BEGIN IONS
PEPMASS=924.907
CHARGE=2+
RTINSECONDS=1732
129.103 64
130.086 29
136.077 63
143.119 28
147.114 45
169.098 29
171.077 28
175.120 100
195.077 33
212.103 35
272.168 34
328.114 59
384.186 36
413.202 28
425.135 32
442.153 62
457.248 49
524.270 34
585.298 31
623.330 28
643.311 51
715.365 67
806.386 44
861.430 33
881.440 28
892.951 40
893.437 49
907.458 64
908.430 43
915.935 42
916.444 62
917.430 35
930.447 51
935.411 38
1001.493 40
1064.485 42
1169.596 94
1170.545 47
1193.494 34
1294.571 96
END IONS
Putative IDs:
1. NPDDITQ[Deamidated]EEYGEFYK (good)
Modifications: deamidation on Q7
Theoretical neutral mass: 1847.7738 Da
Bond coverage: 9 of 14
Protein: Heat shock protein HSP 90-beta (HSP90AB1, P08238)
Position in protein: 292-306
Interpreted peaks: 147.114 y1, 457.248 y3, 643.311 y5, 806.386 y6, 935.411 y7, 1193.494 y9, 1294.571 y10, 212.103 b2, 442.153 b4, 129.103 y1-H2O, 130.086 y1-NH3, 195.077 b2-NH3, 425.135 b4-NH3, 328.114 int. PDD, 136.077 immonium Y

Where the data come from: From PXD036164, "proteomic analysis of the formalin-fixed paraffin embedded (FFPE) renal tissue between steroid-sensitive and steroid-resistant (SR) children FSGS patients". The sample was obtained from Homo sapiens. Proteolysis was carried out with trypsin. Recorded with HCD fragmentation (instrument: Q Exactive HF).